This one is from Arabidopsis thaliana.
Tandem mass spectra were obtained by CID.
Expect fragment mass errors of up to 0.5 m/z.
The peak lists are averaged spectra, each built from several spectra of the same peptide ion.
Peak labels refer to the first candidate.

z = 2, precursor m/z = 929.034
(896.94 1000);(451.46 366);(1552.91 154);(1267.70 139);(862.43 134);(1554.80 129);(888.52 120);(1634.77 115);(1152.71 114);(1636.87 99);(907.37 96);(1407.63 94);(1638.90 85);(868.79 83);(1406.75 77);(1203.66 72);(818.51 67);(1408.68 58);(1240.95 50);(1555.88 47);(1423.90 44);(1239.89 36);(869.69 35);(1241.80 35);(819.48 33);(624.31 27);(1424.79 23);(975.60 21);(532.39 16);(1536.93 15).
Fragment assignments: 451.46 is y1 | 818.51 is b5 | 819.48 is b5 isotope | 1152.71 is y8 | 1267.70 is y9 | 1406.75 is b11
Best candidate: (itraq8)-GIDDIM(ox)VSLAAK(itraq8)
Confidence in the match: 90%
PTMs: an iTRAQ 8-plex tag on the N-terminus, oxidation on M6 and an iTRAQ 8-plex tag on K12
Backbone bonds with an ion: 4 of 11
Order not shown by the fragments: G1-D3, M6-A11